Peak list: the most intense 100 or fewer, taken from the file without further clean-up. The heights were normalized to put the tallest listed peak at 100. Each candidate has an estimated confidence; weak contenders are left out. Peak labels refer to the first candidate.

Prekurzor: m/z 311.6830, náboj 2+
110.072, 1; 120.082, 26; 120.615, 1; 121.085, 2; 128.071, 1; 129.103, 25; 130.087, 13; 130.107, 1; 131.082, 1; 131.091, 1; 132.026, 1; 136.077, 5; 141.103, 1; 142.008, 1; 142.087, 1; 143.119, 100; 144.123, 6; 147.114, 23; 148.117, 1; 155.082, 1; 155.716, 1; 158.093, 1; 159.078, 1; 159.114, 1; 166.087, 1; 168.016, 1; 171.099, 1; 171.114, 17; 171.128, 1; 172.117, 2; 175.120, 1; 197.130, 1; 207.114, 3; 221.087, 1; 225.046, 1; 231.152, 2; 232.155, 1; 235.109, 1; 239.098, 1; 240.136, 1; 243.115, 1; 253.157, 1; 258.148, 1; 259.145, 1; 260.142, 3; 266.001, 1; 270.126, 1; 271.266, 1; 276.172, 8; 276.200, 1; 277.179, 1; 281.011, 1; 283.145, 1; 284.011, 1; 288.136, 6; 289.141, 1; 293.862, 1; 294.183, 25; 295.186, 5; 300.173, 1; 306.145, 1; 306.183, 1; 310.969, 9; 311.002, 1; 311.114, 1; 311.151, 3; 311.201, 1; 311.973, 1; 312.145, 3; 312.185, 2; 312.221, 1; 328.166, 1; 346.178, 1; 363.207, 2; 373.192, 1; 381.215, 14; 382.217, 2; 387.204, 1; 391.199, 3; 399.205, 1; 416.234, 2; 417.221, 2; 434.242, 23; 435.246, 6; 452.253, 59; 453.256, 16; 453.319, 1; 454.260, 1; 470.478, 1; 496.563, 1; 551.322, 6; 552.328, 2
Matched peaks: 143.119 (a2), 452.253 (y4), 120.082 (imm. F), 294.183 (y2), 129.103 (y1-H2O), 434.242 (y4-H2O), 147.114 (y1), 171.114 (b2), 453.256 (y4 13C), 381.215 (y3), 130.087 (y1-NH3), 276.172 (y2-H2O), 144.123 (a2 13C), 288.136 (ASF-H2O internal), 435.246 (y4-H2O 13C), 551.322 (y5), 295.186 (y2 13C), 207.114 (SF-CO internal), 382.217 (y3 13C), 552.328 (y5 13C), 121.085 (imm. F 13C), 363.207 (y3-H2O), 172.117 (b2 13C), 159.078 (AS internal), 289.141 (ASF-H2O internal 13C), 148.117 (y1 13C), 130.107 (y1-H2O 13C), 240.136 (VAS-H2O internal), 454.260 (y4 13C2), 277.179 (y2-H2O 13C), 235.109 (SF internal), 258.148 (VAS internal), 131.082 (AS-CO internal), 306.145 (ASF internal), 131.091 (y1-NH3 13C)
Candidate: AVASFK (confident)
Calculated mass: 621.3486 Da | From protein: Survival motor neuron protein (SMN1, Q16637) | Position in protein: 46-51 | Taxon: Homo sapiens | Observed mass: 621.351 Da | Stretches of unproven order: none

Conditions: Sample species: Homo sapiens. Digestion was done with trypsin. MS/MS fragmentation: HCD.